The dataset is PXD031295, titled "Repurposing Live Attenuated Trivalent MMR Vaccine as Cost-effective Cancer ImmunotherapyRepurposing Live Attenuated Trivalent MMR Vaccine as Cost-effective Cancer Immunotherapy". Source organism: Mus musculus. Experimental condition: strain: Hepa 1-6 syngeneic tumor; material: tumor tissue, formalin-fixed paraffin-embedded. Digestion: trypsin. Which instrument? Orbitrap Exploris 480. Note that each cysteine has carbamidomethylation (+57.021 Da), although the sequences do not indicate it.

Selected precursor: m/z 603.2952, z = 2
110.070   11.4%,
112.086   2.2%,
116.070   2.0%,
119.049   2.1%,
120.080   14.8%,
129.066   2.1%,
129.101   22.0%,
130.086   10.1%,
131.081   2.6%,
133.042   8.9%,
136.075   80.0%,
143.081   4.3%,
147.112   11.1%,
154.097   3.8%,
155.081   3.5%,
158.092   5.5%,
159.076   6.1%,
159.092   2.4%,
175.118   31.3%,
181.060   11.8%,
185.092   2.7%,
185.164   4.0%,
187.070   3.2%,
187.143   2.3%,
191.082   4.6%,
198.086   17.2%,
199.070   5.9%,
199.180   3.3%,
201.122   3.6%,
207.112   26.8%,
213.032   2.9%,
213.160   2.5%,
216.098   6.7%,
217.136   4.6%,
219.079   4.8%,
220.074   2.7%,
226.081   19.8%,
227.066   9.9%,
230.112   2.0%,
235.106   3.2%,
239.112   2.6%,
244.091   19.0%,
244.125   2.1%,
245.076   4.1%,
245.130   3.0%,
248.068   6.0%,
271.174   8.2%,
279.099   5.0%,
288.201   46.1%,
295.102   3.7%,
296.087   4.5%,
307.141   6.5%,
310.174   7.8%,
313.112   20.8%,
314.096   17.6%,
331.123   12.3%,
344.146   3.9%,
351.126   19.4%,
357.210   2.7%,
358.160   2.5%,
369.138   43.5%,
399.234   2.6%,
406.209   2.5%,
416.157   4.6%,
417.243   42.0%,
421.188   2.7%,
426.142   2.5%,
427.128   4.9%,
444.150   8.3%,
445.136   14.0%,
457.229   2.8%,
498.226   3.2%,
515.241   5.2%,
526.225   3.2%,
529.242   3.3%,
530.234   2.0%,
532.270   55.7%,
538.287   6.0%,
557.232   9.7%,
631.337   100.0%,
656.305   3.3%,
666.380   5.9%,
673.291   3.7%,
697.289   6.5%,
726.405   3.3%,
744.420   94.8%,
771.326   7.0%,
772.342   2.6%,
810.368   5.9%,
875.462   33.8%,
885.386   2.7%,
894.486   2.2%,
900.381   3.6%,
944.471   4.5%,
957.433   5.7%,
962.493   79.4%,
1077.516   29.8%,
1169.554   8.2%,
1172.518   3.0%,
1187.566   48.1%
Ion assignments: 175.118 is y1 +R | 288.201 is y2 +L | 417.243 is y3 +E | 532.270 is y4 +D | 631.337 is y5 +V | 744.420 is y6 +L | 875.462 is y7 +M | 962.493 is y8 +S | 1077.516 is y9 +D | 244.091 is b2 +QD | 331.123 is b3 +S | 158.092 is y1-NH3 | 271.174 is y2-NH3 | 399.234 is y3-H2O | 515.241 is y4-NH3 | 726.405 is y6-H2O | 226.081 is b2-H2O | 227.066 is b2-NH3 | 313.112 is b3-H2O | 314.096 is b3-NH3 | 444.150 is b4-H2O | 445.136 is b4-NH3 | 557.232 is b5-H2O | 656.305 is b6-H2O | 771.326 is b7-H2O | 216.098 is a2 | 185.164 is internal LV-CO | 191.082 is internal SM-CO | 213.160 is internal LV | 217.136 is internal ML-CO | 219.079 is internal SM | 245.076 is internal DE | 245.130 is internal ML | 344.146 is internal VDE | 358.160 is internal DEL | 457.229 is internal LVDE | 112.086 is imm. R-NH3
Best hit: QDSMLVDELR
Posterior probability: 99%
Mods: none; Molecular formula: C49H84N14O19S; Calculated monoisotopic mass: 1204.5758 Da; Precursor mass error: +0.0 ppm; Intensity explained: 58%; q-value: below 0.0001; Protein: Eosinophil peroxidase (Epx, P49290); Position in protein: 533-542; Taxon: Mus musculus